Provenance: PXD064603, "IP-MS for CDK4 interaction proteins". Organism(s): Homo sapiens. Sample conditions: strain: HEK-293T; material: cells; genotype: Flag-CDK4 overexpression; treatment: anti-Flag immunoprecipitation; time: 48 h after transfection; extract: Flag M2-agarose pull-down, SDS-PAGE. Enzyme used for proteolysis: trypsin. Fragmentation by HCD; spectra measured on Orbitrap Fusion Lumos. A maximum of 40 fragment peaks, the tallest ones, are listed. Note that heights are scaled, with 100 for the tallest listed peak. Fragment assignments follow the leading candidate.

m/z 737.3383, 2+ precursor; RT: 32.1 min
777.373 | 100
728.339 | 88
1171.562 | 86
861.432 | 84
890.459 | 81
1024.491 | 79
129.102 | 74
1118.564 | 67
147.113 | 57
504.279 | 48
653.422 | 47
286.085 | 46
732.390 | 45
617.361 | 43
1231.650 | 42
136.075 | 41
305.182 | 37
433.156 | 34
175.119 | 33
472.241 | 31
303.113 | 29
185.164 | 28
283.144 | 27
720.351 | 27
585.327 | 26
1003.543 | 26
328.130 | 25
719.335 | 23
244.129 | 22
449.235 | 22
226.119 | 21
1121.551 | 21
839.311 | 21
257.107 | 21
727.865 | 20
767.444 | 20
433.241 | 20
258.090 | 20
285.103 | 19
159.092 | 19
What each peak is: 147.11: y1; 305.18: y3; 433.24: y4; 504.28: y5; 617.36: y6; 732.39: y7; 861.43: y8; 1024.49: y9; 1171.56: y10; 303.11: b2; 129.10: y1-18; 285.10: b2-18; 286.09: b2-17; 433.16: b3-17; 839.31: b6-18; 728.34: precursor-18^2; 136.08: Y immonium
First choice: QC[Propionamide]FYEDIAQGTK
Est. probability: 0.75
Neutral mass: 1472.662 Da